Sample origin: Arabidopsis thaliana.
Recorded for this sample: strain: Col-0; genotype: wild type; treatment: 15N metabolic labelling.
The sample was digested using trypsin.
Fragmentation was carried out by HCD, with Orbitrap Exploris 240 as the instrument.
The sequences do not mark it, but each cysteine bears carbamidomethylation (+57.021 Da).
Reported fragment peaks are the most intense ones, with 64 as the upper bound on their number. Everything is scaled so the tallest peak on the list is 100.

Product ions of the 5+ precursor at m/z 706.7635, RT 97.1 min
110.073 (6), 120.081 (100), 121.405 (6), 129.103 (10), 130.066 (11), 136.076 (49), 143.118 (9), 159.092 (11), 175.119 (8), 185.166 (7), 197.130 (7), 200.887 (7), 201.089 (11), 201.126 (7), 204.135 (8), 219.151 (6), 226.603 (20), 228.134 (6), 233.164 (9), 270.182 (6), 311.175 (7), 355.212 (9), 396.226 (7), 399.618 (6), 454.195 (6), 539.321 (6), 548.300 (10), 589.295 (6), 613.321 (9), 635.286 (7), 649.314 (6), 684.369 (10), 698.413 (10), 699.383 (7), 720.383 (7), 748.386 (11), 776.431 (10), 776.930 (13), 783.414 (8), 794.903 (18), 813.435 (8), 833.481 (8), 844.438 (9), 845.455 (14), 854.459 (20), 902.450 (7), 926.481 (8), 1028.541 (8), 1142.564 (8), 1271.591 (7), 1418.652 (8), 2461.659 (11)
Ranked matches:
1. FQSHAVLALQEAAEAYLVGLFEDTNLCAIHAK (confidence 90%)
Modified residues: only the fixed ones | Chemical formula: C159H245N41O48S | Measured neutral mass: 3528.781 Da | Stretches of unproven order: F1-L7, L9-Q10, E11-E14, A15-L17, G19-L20, D23-T24, N25-C27, A28-I29, H30-K32
Assigned peaks: 110.073 [immonium H], 120.081 [immonium F], 129.103 [y1-H2O], 136.076 [immonium Y], 201.089 [internal EA], 201.126 [y2-NH3], 228.134 [internal NL], 270.182 [internal LVG], 355.212 [y3], 539.321 [y5], 548.300 [b10^2+], 748.386 [b14^2+], 783.414 [b7], 794.903 [y14^2+], 844.438 [y15^2+], 854.459 [b8], 926.481 [y8], 1142.564 [y10], 1271.591 [y11], 1418.652 [y12]